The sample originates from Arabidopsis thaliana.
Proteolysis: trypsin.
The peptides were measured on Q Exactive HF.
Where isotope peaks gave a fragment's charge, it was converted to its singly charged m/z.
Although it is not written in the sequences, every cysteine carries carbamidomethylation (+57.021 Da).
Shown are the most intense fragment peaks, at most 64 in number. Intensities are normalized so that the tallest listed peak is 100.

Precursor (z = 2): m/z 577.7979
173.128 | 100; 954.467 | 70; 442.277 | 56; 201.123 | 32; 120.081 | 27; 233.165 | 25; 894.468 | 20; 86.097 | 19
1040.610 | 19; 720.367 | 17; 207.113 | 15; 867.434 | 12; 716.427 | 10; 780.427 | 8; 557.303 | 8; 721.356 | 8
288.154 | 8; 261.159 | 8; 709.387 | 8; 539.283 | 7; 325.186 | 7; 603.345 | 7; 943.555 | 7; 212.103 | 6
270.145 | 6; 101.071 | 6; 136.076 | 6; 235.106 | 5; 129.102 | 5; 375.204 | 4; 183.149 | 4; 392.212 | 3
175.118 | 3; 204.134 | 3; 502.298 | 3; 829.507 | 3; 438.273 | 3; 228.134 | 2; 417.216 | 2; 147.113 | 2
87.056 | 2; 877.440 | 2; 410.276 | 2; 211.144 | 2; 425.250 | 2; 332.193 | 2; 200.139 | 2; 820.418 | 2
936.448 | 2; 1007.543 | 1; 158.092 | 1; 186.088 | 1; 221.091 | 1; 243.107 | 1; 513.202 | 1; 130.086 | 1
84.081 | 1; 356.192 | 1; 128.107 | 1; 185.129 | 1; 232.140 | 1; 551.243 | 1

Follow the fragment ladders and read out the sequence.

Precursor neutral mass is 1153.581 Da (m/z 577.7979, charge state 2+).

The y ions, taken from the C-terminus, build up from water plus a proton (19.018):
y1 175.118: +156.100 = R
y2 232.140: +57.022 = G
y4 442.277: +210.137 = a gap that may be L/I + P (this step gives no order)
y5 557.303: +115.026 = D
y6 720.367: +163.064 = Y
y7 867.434: +147.067 = F
y8 954.467: +87.033 = S
Beyond the last y ion, up to the whole peptide (MH+): 200.12 = a gap that may be L/I + S, or T + V (this step gives no order)

Beginning at a proton (1.007), read the b ions from the N-terminus:
b2 201.123: +200.116 = a gap that may be L/I + S, or T + V (this step gives no order)
b3 288.154: +87.031 = S

Result: (200.116 Da)SFYD(210.137 Da)GR, incomplete where a mass is shown.

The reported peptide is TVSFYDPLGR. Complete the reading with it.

TV weighs 200.116, for the gap of 200.116.
PL weighs 210.137, for the gap of 210.137.
Its calculated mass is 1153.577 Da, and the precursor gives 1153.581.

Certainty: 99%
Peak identities:
173.128,a2
954.467,y8
442.277,y4
201.123,b2
120.081,imm F
86.097,imm L/I
720.367,y6
207.113,int. SF-CO
867.434,y7
557.303,y5
288.154,b3
270.145,b3-H2O
136.076,imm Y
235.106,int. SF
183.149,int. PL-CO
175.118,y1
417.216,b4-H2O
211.144,int. PL
425.250,y4-NH3
936.448,y8-H2O
158.092,y1-NH3
232.140,y2